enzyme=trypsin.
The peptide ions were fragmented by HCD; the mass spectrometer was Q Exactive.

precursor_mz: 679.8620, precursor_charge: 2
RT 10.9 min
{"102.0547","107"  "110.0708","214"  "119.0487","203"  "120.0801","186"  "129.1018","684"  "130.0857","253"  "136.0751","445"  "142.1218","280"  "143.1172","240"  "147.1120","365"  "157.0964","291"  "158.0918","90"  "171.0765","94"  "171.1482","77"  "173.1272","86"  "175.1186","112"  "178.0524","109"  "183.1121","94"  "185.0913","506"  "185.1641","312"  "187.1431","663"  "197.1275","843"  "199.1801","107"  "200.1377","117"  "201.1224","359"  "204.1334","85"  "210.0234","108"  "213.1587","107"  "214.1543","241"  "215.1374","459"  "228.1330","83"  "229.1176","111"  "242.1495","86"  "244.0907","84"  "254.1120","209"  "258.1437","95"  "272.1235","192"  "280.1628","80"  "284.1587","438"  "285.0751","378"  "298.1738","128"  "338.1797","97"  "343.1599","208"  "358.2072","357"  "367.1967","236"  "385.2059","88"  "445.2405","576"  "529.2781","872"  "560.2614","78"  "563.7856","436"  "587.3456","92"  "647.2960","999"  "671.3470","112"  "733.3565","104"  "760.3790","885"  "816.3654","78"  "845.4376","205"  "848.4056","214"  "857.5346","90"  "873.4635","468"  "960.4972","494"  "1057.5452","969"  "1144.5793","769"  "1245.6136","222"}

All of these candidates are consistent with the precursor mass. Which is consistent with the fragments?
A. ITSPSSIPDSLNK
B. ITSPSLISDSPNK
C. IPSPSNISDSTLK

Which one? B, ITSPSLISDSPNK. b and y ions with a match: 8 for A, 13 for B and 3 for C.

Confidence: almost certain, 99%
Interpreted peaks:
| m/z | ion |
|---|---|
| 147.1120 | y1 +K |
| 358.2072 | y3 +PN |
| 445.2405 | y4 +S |
| 560.2614 | y5 +D |
| 647.2960 | y6 +S |
| 760.3790 | y7 +I |
| 873.4635 | y8 +L |
| 960.4972 | y9 +S |
| 1057.5452 | y10 +P |
| 529.2781 | y10^2 |
| 1144.5793 | y11 +S |
| 1245.6136 | y12 +T |
| 215.1374 | b2 +IT |
| 129.1018 | y1-H2O |
| 130.0857 | y1-NH3 |
| 563.7856 | y11-H2O^2 |
| 197.1275 | b2-H2O |
| 284.1587 | b3-H2O |
| 187.1431 | a2 |
| 671.3470 | parent-NH3^2 |
| 157.0964 | int. SP-CO |
| 173.1272 | int. SL-CO |
| 183.1121 | int. SL-H2O |
| 185.0913 | int. SP |
| 201.1224 | int. SL |
| 254.1120 | int. SPS-H2O |
| 272.1235 | int. SPS |
| 280.1628 | int. PSL-H2O |
| 298.1738 | int. PSL |
| 385.2059 | int. SPSL |